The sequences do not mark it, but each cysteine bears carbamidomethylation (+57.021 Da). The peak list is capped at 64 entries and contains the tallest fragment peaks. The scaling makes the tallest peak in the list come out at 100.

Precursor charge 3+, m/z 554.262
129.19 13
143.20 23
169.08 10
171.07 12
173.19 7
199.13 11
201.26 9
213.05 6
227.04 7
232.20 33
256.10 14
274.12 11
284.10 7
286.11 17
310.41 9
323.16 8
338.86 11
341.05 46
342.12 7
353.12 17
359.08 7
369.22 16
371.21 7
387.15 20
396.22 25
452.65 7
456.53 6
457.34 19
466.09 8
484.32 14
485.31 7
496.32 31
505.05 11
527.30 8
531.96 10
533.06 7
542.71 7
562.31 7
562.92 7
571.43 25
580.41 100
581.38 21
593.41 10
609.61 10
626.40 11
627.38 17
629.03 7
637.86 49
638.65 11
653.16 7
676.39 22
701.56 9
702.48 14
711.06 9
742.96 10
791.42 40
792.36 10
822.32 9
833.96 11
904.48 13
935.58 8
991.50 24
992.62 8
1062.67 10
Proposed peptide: ESGIDPASLN(+0.98)GSGKDGR (near certain, 98%)
Modified residues: deamidation on N10 | Bond coverage: 10 of 16 | Order taken from the database: E1-G3, S12-D15, G16-R17
Peaks accounted for: b2-H2O+ (199.13) | y2+ (232.20) | b3-H2O+ (256.10) | b3+ (274.12) | y6++ (310.41) | y7++ (338.86) | b4-H2O+ (369.22) | y8++ (396.22) | y9++ (452.65) | b10-H2O++ or b5-H2O+ (484.32) | y10++ (496.32) | y11++ (531.96) | y12++ (580.41) | y13-H2O++ (629.03) | y13++ (637.86) | y7+ (676.39) | y8+ (791.42) | y8+ iso1 (792.36) | y9+ (904.48) | y10+ (991.50) | y10+ iso1 (992.62) | y11+ (1062.67)

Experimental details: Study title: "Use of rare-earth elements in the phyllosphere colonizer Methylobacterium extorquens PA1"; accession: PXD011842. The sample derives from Methylorubrum extorquens PA1. Sample details: strain: PA1; material: bacterial cells. The protease here was trypsin. Tandem mass spectra were obtained on Orbitrap Fusion by means of HCD fragmentation. Fragment masses are of low resolution, good to about 0.5 m/z.